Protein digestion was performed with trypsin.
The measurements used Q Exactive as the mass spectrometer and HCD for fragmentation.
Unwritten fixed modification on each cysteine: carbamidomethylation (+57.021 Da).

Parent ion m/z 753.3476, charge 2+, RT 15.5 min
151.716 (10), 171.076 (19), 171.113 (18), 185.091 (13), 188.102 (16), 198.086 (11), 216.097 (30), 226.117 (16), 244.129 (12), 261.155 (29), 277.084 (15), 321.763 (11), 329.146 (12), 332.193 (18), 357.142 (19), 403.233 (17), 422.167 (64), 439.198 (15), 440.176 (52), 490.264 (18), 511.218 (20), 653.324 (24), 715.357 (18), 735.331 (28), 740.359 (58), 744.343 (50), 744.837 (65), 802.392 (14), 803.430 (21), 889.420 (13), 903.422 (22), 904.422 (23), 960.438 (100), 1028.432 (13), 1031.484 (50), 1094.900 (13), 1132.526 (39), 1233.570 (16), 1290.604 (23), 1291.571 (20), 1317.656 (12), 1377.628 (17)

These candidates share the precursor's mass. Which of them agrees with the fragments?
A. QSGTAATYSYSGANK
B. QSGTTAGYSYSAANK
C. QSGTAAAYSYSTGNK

B (QSGTTAGYSYSAANK). Matched b and y ions per candidate: 8 for A, 14 for B and 6 for C.

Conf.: very high
Labelled peaks: 261.155 (y2), 332.193 (y3), 403.233 (y4), 490.264 (y5), 653.324 (y6), 740.359 (y7), 903.422 (y8), 960.438 (y9), 1031.484 (y10), 1132.526 (y11), 1233.570 (y12), 1290.604 (y13), 1377.628 (y14), 216.097 (b2), 244.129 (y2-NH3), 198.086 (b2-H2O), 357.142 (b4-NH3), 188.102 (a2), 744.343 (prec-H2O(2+)), 744.837 (prec-NH3(2+)), 904.422 (y8 isotope)